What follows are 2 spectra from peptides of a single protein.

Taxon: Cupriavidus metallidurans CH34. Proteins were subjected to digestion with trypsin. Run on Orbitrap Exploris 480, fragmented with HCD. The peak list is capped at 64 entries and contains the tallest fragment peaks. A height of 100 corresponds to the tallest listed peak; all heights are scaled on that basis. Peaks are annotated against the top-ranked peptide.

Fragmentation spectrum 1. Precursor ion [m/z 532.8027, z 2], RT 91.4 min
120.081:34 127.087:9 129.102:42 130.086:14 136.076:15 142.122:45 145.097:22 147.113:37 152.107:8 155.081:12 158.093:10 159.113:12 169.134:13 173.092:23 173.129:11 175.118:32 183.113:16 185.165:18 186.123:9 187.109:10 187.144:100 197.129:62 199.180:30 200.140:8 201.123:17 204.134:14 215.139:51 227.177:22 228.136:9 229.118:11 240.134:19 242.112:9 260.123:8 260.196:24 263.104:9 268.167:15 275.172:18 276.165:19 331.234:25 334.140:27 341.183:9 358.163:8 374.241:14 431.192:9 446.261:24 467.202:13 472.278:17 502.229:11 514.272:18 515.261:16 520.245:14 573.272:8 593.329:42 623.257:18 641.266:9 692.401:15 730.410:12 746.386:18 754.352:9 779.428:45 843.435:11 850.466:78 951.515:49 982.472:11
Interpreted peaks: 147.113 [y1 +K]; 260.196 [y2 +L]; 331.234 [y3 +A]; 446.261 [y4 +D]; 593.329 [y5 +F]; 692.401 [y6 +V]; 779.428 [y7 +S]; 850.466 [y8 +A]; 951.515 [y9 +T]; 215.139 [b2 +IT]; 472.278 [b5 +ASV]; 129.102 [y1-H2O]; 130.086 [y1-NH3]; 197.129 [b2-H2O]; 268.167 [b3-H2O]; 187.144 [a2]; 145.097 [int(TA-CO)]; 155.081 [int(TA-H2O)]; 159.113 [int(SV-CO)]; 173.092 [int(TA)]; 187.109 [int(SV)]; 242.112 [int(TAS-H2O)]; 260.123 [int(TAS)]; 263.104 [int(FD)]; 334.140 [int(FDA)]; 120.081 [imm. F]
Likeliest peptide: ITASVFDALK
Chance of being right: 99%

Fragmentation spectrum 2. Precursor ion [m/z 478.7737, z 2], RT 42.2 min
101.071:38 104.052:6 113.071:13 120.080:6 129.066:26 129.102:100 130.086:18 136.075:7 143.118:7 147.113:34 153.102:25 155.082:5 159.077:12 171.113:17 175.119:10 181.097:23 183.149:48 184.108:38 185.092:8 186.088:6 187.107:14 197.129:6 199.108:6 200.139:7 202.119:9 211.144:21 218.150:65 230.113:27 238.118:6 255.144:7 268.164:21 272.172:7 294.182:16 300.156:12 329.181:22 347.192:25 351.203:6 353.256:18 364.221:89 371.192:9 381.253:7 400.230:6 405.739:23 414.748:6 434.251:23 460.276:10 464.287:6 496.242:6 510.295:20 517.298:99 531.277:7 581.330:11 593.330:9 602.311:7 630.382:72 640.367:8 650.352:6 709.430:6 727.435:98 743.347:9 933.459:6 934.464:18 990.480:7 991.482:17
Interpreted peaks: 147.113 [y1 +K]; 218.150 [y2 +A]; 347.192 [y3 +E]; 460.276 [y4 +I]; 517.298 [y5 +G]; 630.382 [y6 +L]; 727.435 [y7 +P]; 364.221 [y7^2]; 414.748 [y8^2 +T]; 129.066 [b2 +AG]; 230.113 [b3 +T]; 129.102 [y1-H2O]; 130.086 [y1-NH3]; 200.139 [y2-H2O]; 329.181 [y3-H2O]; 709.430 [y7-H2O]; 405.739 [y8-H2O^2]; 434.251 [y9-H2O^2]; 101.071 [a2]; 202.119 [a3]; 143.118 [int(LG-CO)]; 159.077 [int(GT)]; 171.113 [int(LG)]; 181.097 [int(TP-H2O)]; 183.149 [int(PL-CO)]; 199.108 [int(TP)]; 211.144 [int(PL)]; 268.164 [int(PLG)]; 300.156 [int(GIE)]; 371.192 [int(GIEA)]; 510.295 [int(PLGIE)]; 581.330 [int(PLGIEA)]
Likeliest peptide: AGTPLGIEAK
Chance of being right: 99%

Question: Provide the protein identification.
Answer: Adenylate kinase (adk, Q1LR08).

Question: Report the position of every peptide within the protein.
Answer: AGTPLGIEAK (41-50), ITASVFDALK (212-221).

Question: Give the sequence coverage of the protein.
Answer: Residues covered: 20; residues in the protein: 221; coverage: 9%.